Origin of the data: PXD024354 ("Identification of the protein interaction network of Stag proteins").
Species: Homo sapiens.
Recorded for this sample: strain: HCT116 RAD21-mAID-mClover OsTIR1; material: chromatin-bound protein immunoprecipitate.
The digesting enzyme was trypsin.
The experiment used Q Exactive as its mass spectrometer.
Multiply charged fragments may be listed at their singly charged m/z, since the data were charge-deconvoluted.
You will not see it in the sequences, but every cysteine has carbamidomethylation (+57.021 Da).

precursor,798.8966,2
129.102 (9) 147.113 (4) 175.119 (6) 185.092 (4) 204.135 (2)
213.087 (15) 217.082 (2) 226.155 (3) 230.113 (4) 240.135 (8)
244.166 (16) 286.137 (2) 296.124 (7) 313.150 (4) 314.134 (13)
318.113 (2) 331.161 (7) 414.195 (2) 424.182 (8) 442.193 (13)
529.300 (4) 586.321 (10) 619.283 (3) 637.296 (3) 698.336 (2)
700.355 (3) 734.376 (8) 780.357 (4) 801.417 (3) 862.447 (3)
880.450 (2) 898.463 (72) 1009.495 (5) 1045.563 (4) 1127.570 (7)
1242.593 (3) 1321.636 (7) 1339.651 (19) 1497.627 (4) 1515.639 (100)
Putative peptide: GSLPDTQPSQGPSTPK (confidence 99%)
Modifications: none
Elemental formula: C67H109N19O26
Calculated monoisotopic mass: 1595.7791 Da
Explained intensity: 59%
Bond coverage: 9 of 15
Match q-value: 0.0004
Protein match: Kinesin-like protein KIF18B (KIF18B, Q86Y91)
Protein positions: 661-676
Taxon: Homo sapiens
Residues whose order the peaks leave open: G1-L3, T6-Q7, S9-Q10, P12-T14
Annotation: 147.113 y(1) | 244.166 y(2) | 529.300 y(5) | 586.321 y(6) | 801.417 y(8) | 898.463 y(9) | 1127.570 y(11) | 1242.593 y(12) | 1339.651 y(13) | 129.102 y(1)-H2O | 226.155 y(2)-H2O | 880.450 y(9)-H2O | 1009.495 y(10)-NH3 | 1321.636 y(13)-H2O | 240.135 b(3)-H2O | 185.092 internal PS | 213.087 internal PD | 217.082 internal DT | 230.113 internal TQ | 296.124 internal PDT-H2O | 313.150 internal QPS | 314.134 internal PDT | 442.193 internal PDTQ